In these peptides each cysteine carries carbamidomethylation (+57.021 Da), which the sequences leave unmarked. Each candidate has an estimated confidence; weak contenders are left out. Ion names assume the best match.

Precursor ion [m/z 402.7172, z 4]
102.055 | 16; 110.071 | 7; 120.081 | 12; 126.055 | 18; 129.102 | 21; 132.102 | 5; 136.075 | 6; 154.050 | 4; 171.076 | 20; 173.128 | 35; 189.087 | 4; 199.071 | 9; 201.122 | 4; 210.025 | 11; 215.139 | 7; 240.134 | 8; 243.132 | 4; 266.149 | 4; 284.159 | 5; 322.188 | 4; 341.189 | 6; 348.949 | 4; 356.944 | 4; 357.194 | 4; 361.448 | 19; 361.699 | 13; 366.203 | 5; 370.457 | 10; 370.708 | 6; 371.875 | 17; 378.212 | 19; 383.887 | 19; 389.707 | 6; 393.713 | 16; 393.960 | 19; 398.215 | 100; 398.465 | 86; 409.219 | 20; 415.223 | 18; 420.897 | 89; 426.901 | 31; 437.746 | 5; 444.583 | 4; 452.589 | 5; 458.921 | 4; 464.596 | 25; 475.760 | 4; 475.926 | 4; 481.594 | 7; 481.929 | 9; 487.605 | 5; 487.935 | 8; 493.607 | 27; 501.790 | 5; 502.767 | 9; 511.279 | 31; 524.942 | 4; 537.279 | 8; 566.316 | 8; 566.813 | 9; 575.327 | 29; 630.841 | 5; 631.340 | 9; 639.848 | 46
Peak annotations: p-H2O^4+ = 398.215; p-H2O^4+ iso1 = 398.465; y10^2+ = 639.848; internal SI-CO = 173.128; y10^3+ = 426.901; y8^2+ = 511.279; y9^2+ = 575.327; y12^3+ = 493.607; y11^3+ = 464.596; y3 = 409.219; y9^3+ = 383.887; a1 = 102.055; Imm-F = 120.081; y12^4+ = 370.457; b12^3+ iso1 = 481.929; y10-NH3^2+ = 631.340; y9-NH3^2+ = 566.813; y8-NH3^2+ = 502.767; b2-H2O = 199.071; y4 = 537.279; b12^3+ = 481.594; internal IE-CO = 215.139; y8^3+ = 341.189; y12^4+ iso1 = 370.708; y10-H2O^2+ = 630.841; internal SI = 201.122; y2 = 322.188; internal IE = 243.132; y7^2+ = 475.760; a2 = 189.087
Assignment: ESIEKARKEQSRF
Probability: 99%
Also possible: none found
Monoisotopic mass: 1606.8427 Da
Explained intensity: 60%
From protein: Plasminogen receptor (KT) (PLGRKT, Q9HBL7)
Location: 131-143
Neutral mass: 1606.840 Da

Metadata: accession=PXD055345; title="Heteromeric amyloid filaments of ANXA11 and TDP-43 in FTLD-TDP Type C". Material from Homo sapiens was analysed. Experimental condition: material: prefrontal cortex, sarkosyl-insoluble filament extract; clinical group: FTLD-TDP type C; extract: sarkosyl-insoluble, chymotrypsin digest; fraction: 1. Peptides were generated by digestion with chymotrypsin. For these measurements the instrument was Q Exactive Plus and fragmentation was done by HCD.